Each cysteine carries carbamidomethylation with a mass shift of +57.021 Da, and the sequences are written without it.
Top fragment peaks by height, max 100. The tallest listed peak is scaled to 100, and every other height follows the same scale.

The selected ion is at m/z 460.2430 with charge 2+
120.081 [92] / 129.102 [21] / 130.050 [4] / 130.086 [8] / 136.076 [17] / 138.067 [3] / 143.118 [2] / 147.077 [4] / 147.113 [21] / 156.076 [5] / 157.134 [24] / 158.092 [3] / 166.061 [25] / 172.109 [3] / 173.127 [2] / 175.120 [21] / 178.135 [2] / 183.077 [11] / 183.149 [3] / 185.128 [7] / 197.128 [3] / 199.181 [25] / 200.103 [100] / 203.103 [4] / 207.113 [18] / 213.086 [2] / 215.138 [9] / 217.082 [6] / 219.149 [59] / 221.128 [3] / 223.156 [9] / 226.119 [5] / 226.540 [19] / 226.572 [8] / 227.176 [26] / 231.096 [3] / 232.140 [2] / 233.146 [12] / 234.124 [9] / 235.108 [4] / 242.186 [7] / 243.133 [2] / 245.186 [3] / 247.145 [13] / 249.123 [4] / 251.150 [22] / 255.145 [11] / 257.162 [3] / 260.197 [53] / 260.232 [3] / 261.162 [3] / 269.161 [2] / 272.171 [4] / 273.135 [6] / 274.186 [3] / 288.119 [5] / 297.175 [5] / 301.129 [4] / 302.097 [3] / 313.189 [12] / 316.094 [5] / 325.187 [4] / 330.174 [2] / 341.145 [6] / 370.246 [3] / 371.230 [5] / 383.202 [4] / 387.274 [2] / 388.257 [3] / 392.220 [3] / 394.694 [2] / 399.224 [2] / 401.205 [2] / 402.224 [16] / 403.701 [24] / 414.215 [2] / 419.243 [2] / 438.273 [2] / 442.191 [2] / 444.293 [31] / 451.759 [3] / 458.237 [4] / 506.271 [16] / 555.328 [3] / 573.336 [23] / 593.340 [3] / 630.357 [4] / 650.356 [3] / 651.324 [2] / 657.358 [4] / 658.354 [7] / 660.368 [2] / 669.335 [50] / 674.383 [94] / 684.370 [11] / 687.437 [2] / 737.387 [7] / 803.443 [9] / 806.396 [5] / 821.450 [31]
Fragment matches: 175.120 -> y1, 272.171 -> y2, 419.243 -> y3, 506.271 -> y4, 669.335 -> y5, 806.396 -> y6, 403.701 -> y6++, 251.150 -> b2, 414.215 -> b3, 158.092 -> y1-NH3, 255.145 -> y2-NH3, 651.324 -> y5-H2O, 394.694 -> y6-H2O++, 223.156 -> a2, 120.081 -> F immonium, 136.076 -> Y immonium
Sequence: IHYSFPR
ID confidence: 99%
Monoisotopic mass: 918.4712 Da; Precursor error: +0.3 ppm; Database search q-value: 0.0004; Cleavage: one end was not made by the enzyme; Stretches of unproven order: none

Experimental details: The sample was sourced from Fervidobacterium changbaicum. Bead-beating protein extraction, short SDS-PAGE migration, single band excision, cysteine alkylation, trypsin digestion; Exploris 480 data-dependent acquisition, label-free spectral counting. The sample: strain: CBS-1; genome: CP026721. Proteins were digested with trypsin. The mass spectrometer was Orbitrap Exploris 480.